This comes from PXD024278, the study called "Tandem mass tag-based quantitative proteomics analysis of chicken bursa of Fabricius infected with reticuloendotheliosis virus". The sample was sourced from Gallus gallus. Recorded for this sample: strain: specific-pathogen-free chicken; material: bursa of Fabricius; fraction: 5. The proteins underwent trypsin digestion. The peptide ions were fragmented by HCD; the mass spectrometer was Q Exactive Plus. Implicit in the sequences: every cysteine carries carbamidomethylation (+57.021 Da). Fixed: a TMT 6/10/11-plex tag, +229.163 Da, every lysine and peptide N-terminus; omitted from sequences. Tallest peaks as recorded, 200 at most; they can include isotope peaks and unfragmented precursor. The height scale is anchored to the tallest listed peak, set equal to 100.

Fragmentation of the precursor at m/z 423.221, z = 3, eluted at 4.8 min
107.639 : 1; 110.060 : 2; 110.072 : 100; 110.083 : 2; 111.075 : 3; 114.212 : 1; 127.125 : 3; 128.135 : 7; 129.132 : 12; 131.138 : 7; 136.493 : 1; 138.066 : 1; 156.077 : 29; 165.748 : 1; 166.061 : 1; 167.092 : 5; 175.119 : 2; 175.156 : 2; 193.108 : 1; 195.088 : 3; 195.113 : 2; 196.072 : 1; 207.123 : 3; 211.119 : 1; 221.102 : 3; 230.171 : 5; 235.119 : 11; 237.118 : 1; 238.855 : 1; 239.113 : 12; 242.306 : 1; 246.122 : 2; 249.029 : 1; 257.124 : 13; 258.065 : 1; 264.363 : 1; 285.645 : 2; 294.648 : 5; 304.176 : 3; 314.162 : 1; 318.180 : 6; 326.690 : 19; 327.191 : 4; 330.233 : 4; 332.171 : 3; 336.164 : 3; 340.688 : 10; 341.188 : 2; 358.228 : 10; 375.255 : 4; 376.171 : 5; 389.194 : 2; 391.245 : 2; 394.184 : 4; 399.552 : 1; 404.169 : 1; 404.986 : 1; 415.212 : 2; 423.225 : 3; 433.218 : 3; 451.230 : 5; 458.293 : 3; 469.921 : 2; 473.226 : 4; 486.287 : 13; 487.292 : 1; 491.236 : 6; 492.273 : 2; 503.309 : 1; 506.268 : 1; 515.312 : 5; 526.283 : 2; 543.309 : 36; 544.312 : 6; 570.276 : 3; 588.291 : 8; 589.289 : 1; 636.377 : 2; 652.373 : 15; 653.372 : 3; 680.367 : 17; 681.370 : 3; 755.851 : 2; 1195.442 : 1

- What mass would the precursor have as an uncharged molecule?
  That works out to 1266.641 Da: (m/z − 1.00728) × 3.

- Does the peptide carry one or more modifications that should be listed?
  None to report.

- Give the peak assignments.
  - 156.077: y1 +H
- 257.124: y2 +T
- 394.184: y3 +H
- 491.236: y4 +P
- 246.122: y4++
- 588.291: y5 +P
- 294.648: y5++
- 358.228: b1 +Q
- 486.287: b2 +Q
- 543.309: b3 +G
- 680.367: b4 +H
- 340.688: b4++
- 506.268: b7++ +PPH
- 138.066: y1-H2O
- 239.113: y2-H2O
- 376.171: y3-H2O
- 473.226: y4-H2O
- 237.118: y4-H2O++
- 570.276: y5-H2O
- 285.645: y5-H2O++
- 526.283: b3-NH3
- 332.171: b4-NH3++
- 330.233: a1
- 458.293: a2
- 515.312: a3
- 652.373: a4
- 167.092: internal GH-CO
- 195.088: internal GH
- 195.113: internal PP
- 207.123: internal HP-CO
- 235.119: internal HP
- 336.164: internal PHT
- 389.194: internal GHPP
- 433.218: internal PPHT
- 110.072: H immonium
- 230.171: cleaved tag
- 127.125: tag reporter
- 128.135: tag reporter
- 129.132: tag reporter
- 131.138: tag reporter
- 111.075: H immonium iso1
- 341.188: b4++ iso1
- 487.292: b2 iso1
- 544.312: b3 iso1
- 589.289: y5 iso1
- 653.372: a4 iso1
- 681.370: b4 iso1

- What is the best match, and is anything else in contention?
  1) QQGHPPHTH (confidence 99%)

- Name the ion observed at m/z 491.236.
  m/z 491.236 represents y4, namely the last 4 residues (PHTH), charge 1+.

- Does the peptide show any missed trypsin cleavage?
  No, none.